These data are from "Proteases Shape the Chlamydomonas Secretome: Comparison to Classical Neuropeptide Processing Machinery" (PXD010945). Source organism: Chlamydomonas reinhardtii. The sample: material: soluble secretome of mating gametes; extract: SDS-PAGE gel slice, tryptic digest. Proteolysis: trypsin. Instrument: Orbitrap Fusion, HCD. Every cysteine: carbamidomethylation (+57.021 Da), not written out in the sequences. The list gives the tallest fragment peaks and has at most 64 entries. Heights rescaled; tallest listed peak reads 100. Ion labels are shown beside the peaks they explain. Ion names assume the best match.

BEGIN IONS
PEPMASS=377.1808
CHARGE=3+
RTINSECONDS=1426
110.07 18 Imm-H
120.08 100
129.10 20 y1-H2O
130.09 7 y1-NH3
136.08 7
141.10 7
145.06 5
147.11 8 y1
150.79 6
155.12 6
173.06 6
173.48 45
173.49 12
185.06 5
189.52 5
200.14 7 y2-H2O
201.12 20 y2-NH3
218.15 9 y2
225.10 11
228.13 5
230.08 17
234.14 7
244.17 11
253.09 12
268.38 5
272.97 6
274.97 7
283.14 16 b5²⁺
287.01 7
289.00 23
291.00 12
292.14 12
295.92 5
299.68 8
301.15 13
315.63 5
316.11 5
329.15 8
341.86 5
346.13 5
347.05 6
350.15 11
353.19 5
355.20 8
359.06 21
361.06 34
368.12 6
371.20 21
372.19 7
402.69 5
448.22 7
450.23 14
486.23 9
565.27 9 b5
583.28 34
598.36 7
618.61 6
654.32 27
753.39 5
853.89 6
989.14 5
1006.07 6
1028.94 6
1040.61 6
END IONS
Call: HEQGLM[Oxidation]EAAK
Estimated probability: 0.85
Modified residues: oxidation on M6 | Chemical formula: C46H76N14O17S | Share of listed intensity explained: 15% | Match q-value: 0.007 | Species: Chlamydomonas reinhardtii